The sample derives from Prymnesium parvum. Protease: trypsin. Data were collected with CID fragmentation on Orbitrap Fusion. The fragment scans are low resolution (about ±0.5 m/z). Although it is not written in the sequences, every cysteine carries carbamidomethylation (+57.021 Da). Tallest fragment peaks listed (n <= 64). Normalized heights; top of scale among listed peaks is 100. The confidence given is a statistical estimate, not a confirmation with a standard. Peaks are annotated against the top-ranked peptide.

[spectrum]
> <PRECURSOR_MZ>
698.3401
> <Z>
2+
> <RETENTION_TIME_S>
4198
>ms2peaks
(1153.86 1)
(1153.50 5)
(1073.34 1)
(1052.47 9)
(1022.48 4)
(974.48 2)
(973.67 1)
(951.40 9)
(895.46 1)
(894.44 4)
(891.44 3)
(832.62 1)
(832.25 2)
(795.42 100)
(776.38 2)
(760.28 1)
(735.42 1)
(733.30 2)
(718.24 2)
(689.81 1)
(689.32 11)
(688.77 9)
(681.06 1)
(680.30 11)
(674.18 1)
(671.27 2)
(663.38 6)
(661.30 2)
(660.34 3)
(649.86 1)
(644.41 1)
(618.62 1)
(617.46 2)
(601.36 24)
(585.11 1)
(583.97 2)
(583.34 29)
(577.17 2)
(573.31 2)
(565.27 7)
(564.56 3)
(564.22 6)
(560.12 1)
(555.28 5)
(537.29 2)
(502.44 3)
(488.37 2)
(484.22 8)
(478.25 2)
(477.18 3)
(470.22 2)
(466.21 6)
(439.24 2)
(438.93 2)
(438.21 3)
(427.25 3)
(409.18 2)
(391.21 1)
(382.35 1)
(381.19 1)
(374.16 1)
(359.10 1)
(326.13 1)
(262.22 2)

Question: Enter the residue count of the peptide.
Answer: It has 13 residues.

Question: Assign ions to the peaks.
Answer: {"478.25": "y4", "795.42": "y7", "894.44": "y8", "951.40": "y9", "1052.47": "y10", "1153.50": "y11", "502.44": "b5", "601.36": "b6", "427.25": "b4-H2O", "484.22": "b5-H2O", "583.34": "b6-H2O", "680.30": "y6-H2O or b7-H2O", "689.32": "precursor-H2O^2", "895.46": "y8 iso1"}

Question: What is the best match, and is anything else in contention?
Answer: ELTTGVPGYEMAK, 0.99

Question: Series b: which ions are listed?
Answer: b5 and b6.

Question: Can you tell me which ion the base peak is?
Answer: The ion y7 gives the peak at m/z 795.42; it corresponds to the last 7 residues (PGYEMAK), charge 1+.

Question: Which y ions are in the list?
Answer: y4, y7, y8, y9, y10 and y11.